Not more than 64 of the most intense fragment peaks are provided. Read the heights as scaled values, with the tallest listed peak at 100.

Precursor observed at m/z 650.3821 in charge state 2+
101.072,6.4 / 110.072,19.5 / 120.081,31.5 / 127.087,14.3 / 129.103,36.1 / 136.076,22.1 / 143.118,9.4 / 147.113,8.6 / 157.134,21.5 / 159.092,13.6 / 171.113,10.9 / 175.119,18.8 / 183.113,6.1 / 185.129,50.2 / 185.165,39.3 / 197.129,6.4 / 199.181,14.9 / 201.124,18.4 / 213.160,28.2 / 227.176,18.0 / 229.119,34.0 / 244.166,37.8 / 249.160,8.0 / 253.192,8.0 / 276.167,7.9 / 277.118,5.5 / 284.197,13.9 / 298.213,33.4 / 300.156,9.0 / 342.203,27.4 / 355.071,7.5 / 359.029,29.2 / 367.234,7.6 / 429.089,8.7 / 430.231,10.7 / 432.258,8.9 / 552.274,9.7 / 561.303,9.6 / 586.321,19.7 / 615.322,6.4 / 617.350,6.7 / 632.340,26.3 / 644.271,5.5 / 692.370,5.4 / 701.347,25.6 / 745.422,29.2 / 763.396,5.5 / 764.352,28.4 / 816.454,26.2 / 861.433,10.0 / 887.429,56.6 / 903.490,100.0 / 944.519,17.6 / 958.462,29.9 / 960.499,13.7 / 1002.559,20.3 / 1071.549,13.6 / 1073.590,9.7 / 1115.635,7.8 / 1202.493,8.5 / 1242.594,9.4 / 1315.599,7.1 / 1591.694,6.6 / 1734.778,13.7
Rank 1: LALVSAIAETGVR
How sure: 0.99
Runners-up: n/a
PTMs: none; Share of listed intensity explained: 31%; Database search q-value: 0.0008
Identified fragments: 157.134 (a(2)), 175.119 (y(1)), 185.129 (b(2)), 284.197 (internal-ALV), 298.213 (b(3)), 432.258 (y(4)), 561.303 (y(5)), 632.340 (y(6)), 745.422 (y(7)), 816.454 (y(8)), 903.490 (y(9)), 1002.559 (y(10)), 1115.635 (y(11))

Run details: Biological source: Enterobacter cloacae. The sample: strain: ATCC 23355; material: cell lysate; extract: streptavidin enrichment of click-labelled proteins. Digestion of the proteins employed trypsin. Acquired on Q Exactive Plus. These are deconvoluted peaks, so an ion of higher charge, the precursor included, can appear at its 1+ m/z.